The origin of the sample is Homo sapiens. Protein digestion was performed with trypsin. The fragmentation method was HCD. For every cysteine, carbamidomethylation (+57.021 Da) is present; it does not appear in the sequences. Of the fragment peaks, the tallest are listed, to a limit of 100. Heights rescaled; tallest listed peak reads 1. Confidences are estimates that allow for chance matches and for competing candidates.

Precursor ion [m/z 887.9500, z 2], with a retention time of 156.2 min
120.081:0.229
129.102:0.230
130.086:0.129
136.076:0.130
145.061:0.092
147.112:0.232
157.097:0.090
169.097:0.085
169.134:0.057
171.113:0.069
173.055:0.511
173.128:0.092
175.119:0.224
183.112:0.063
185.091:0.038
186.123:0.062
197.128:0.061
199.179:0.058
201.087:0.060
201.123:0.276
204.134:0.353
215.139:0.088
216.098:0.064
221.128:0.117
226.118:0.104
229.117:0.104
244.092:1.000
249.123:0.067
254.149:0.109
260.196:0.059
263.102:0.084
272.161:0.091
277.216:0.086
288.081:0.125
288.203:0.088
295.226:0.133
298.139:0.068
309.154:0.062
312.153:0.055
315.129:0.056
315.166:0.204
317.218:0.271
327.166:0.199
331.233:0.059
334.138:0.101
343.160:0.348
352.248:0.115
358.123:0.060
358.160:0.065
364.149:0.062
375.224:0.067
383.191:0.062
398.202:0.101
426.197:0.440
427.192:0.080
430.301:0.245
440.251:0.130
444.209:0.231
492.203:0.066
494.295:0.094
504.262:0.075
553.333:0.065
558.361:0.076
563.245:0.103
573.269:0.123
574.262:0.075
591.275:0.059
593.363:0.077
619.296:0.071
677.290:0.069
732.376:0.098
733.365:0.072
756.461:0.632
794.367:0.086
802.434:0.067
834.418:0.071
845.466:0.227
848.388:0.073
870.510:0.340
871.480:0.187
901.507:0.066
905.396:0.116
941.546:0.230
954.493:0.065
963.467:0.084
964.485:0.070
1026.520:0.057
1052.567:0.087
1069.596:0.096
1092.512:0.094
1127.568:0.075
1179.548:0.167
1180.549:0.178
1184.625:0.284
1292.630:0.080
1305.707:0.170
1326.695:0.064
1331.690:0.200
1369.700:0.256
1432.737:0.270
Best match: [Carbamyl]-EAVTFDQANPTQILGK (99%)
Modifications: carbamylation on the N-terminus
Molecular formula: C77H123N21O27
Theoretical neutral mass: 1773.8897 Da
Precursor mass error: -2.4 ppm
Bonds covered: 14 of 15
Organism: Homo sapiens
Residues the ladder does not order: P10-T11
What each peak is:
- 120.081: imm(F)
- 129.102: y(1)-18
- 130.086: y(1)-17
- 145.061: a(1)
- 147.112: y(1)
- 171.113: internal AV
- 173.055: b(1)
- 173.128: internal VT-28
- 183.112: internal VT-18
- 186.123: y(2)-18
- 201.123: internal VT
- 204.134: y(2)
- 216.098: a(2)
- 221.128: internal TF-28
- 244.092: b(2)
- 249.123: internal TF
- 254.149: internal AVT-18
- 263.102: internal FD
- 272.161: internal AVT
- 309.154: internal PTQ-18
- 315.129: internal DQA
- 315.166: a(3)
- 317.218: y(3)
- 327.166: internal PTQ
- 343.160: b(3)
- 364.149: internal TFD
- 426.197: b(4)-18
- 430.301: y(4)
- 440.251: internal PTQI
- 444.209: b(4)
- 553.333: internal PTQIL
- 558.361: y(5)
- 573.269: b(5)-18
- 591.275: b(5)
- 756.461: y(7)
- 870.510: y(8)
- 905.396: b(8)
- 941.546: y(9)
- 1052.567: y(10)-17
- 1069.596: y(10)
- 1184.625: y(11)
- 1331.690: y(12)
- 1432.737: y(13)